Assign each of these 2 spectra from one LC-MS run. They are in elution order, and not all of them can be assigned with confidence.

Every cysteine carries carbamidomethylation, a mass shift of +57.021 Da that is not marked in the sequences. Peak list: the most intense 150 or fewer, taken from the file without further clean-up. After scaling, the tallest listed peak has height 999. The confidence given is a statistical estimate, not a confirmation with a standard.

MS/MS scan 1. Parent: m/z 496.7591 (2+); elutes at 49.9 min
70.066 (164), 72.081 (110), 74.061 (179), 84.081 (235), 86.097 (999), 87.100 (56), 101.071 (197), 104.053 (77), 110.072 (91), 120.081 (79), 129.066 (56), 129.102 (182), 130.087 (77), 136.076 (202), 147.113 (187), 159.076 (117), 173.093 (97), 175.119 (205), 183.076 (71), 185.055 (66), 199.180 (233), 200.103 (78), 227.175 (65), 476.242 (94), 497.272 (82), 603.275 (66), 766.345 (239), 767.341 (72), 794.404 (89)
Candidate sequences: no peptide assigned
Measured neutral mass: 991.504 Da

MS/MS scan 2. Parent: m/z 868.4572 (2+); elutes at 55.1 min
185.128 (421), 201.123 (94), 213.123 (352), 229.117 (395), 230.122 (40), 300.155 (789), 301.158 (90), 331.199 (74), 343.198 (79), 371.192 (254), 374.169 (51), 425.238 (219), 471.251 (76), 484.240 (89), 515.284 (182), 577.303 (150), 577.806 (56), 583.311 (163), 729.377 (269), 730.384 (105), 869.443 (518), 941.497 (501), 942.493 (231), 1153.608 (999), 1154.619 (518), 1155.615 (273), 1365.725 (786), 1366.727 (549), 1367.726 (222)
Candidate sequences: unassigned
Measured neutral mass: 1734.900 Da

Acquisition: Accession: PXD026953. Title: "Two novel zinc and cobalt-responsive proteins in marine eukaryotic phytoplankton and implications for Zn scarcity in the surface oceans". The study asks how marine diatoms respond at the proteome level to scarce zinc and cobalt, and identifies two Zn/Co responsive proteins (ZCRP-A and ZCRP-B). In this dataset, Thalassiosira pseudonana cultures grown with added zinc (no cobalt) or with a range of added cobalt (no zinc) were analysed by label-free global proteomics. The sample: organism: Thalassiosira pseudonana; strain: CCMP1335; material: whole cells; treatment: zinc added (no cobalt); time: log phase; medium: EDTA-buffered trace metal seawater medium. enzyme=trypsin. The spectra were recorded on Q Exactive.